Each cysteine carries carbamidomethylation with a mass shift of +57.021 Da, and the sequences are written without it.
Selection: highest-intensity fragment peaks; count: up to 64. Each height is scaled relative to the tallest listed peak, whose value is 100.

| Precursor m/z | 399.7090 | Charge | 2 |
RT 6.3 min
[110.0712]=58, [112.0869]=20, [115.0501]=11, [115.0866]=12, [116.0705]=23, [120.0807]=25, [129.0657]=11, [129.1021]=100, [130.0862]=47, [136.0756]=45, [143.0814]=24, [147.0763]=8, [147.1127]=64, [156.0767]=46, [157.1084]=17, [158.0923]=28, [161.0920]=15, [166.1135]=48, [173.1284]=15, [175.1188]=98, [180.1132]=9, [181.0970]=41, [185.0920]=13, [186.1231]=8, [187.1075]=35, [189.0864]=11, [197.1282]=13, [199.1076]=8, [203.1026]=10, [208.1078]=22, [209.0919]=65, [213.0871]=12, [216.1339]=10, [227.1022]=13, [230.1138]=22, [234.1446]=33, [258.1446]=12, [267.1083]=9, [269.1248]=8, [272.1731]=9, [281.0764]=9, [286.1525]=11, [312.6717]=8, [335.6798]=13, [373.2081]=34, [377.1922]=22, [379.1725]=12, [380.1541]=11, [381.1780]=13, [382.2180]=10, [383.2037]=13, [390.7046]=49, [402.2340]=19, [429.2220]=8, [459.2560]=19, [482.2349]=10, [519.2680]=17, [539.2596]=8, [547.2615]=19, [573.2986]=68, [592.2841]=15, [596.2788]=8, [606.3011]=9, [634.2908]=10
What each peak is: {"y1-H2O": 129.10, "y1-NH3": 130.09, "y1": 147.11, "b2-H2O": 208.11, "b2-NH3": 209.09, "y2-H2O": 216.13, "y2": 234.14, "internal PGGG": 269.12, "y8^2": 335.68, "b5-H2O": 379.17, "b5-NH3": 380.15, "p-H2O^2": 390.70, "y4": 402.23, "y5": 459.26, "b7-H2O": 547.26, "y7": 573.30, "b8-H2O": 634.29}
Peptide: QPGGGPASK [firm, 99%]
Modifications: none | Formula: C33H55N11O12 | Theoretical neutral mass: 797.4032 Da | Precursor mass error: +0.4 ppm | Matched intensity: 38% | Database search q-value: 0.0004 | Source protein: Rod cGMP-specific 3',5'-cyclic phosphodiesterase subunit alpha (PDE6A, P11541) | Position in protein: 846-854 | Taxon: Bos taurus

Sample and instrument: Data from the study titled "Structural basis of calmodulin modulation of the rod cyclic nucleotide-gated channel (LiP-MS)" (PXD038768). Species sampled: Bos taurus. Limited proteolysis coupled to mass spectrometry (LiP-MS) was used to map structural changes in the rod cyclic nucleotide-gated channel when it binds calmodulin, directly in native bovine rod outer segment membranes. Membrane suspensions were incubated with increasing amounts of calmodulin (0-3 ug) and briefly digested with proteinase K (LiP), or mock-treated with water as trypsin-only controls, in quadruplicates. The sample: material: rod outer segment membranes. Protein digestion was performed with trypsin. Run on Orbitrap Exploris 480, fragmented with HCD.